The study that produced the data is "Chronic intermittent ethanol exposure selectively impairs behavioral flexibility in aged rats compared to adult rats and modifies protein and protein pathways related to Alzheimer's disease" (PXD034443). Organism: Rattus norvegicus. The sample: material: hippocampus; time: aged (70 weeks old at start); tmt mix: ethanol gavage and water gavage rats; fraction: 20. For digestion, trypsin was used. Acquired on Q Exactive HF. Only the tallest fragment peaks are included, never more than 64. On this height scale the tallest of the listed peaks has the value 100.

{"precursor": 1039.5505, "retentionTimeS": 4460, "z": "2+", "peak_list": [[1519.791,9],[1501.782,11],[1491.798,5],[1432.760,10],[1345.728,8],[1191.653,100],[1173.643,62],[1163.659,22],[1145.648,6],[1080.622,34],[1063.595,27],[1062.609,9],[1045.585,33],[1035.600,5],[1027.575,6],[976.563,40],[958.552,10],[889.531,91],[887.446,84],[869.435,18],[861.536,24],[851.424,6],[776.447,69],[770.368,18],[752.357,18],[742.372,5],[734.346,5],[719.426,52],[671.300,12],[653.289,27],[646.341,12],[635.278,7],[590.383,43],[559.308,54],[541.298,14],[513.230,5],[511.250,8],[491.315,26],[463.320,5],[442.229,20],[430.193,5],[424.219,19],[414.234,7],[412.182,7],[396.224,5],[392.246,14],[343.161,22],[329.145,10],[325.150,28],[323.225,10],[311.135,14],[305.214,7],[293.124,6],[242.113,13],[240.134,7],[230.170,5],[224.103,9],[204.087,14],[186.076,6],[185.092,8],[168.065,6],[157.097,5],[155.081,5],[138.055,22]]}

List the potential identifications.
(tmtpro)-SVVEGISSQPGSSPSGTVV
Reliability: almost certain
Lower-ranked matches: -

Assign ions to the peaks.
559.308 y6; 646.341 y7; 887.446 y10; 392.246 b1; 491.315 b2; 590.383 b3; 719.426 b4; 776.447 b5; 889.531 b6; 976.563 b7; 1063.595 b8; 1191.653 b9; 1345.728 b11; 1432.760 b12; 1519.791 b13; 541.298 y6-H2O; 869.435 y10-H2O; 958.552 b7-H2O; 1045.585 b8-H2O; 1173.643 b9-H2O; 1501.782 b13-H2O; 463.320 a2; 861.536 a6; 1035.600 a8; 1163.659 a9; 1491.798 a13; 155.081 internal PG; 157.097 internal SP-CO; 185.092 internal SP; 224.103 internal PGS-H2O; 242.113 internal PGS; 329.145 internal PGSS; 343.161 internal PSGT; 442.229 internal PSGTV; 513.230 internal PGSSPS; 305.214 whole tag

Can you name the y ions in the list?
y6, y7 and y10.

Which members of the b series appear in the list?
b1, b2, b3, b4, b5, b6, b7, b8, b9, b11, b12 and b13.

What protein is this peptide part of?
RCG53561, isoform CRA_a (rCG_53561, A6J8J3), residues 335 to 353.

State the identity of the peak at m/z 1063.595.
The ion observed at m/z 1063.595 is b8. It represents the first 8 residues (SVVEGISS), charge 1+.